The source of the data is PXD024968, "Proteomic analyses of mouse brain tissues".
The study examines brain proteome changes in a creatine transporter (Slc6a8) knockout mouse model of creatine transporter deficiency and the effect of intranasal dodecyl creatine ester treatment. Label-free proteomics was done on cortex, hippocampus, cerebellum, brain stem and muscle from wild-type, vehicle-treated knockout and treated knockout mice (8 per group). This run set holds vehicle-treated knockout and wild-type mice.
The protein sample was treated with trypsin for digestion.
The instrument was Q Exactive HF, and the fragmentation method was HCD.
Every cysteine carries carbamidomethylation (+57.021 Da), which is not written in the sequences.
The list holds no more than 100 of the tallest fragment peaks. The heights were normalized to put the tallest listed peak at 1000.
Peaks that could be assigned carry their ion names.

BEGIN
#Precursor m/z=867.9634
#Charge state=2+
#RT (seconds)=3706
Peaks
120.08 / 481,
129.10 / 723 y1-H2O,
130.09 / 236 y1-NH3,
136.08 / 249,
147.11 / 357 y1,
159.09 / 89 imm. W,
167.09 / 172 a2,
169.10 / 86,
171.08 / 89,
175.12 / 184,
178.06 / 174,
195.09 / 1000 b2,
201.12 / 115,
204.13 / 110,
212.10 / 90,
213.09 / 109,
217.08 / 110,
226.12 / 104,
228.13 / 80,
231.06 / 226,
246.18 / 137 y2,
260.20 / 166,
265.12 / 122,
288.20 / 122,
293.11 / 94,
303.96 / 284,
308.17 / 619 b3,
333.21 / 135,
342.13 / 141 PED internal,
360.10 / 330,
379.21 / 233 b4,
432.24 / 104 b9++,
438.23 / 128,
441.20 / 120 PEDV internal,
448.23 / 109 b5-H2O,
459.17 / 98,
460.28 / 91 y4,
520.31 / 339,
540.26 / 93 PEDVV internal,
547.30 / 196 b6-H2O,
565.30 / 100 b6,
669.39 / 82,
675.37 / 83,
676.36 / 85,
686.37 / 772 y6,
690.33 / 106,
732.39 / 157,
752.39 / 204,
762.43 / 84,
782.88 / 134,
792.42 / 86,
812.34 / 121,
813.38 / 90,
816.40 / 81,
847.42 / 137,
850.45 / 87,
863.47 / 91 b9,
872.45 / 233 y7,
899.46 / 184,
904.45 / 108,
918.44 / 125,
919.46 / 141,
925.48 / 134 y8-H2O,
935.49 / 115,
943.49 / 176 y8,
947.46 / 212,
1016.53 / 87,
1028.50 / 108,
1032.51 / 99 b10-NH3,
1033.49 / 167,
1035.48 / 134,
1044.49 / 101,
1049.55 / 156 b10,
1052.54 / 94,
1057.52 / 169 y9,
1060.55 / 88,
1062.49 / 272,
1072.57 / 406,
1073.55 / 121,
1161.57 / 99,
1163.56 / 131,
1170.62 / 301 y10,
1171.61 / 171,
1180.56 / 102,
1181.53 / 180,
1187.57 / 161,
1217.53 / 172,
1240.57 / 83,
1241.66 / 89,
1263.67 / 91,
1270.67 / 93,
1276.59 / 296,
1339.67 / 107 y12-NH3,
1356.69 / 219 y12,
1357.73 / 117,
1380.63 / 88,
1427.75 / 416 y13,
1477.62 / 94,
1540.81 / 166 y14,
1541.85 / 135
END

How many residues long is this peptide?
Length: 16 residues.

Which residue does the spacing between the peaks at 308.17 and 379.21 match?
Delta = 71.04; match: alanine (A) (residue mass 71.04).

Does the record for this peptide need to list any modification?
No, nothing to report.

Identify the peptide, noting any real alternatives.
GHIASVLNAWPEDVVK
Reliability: high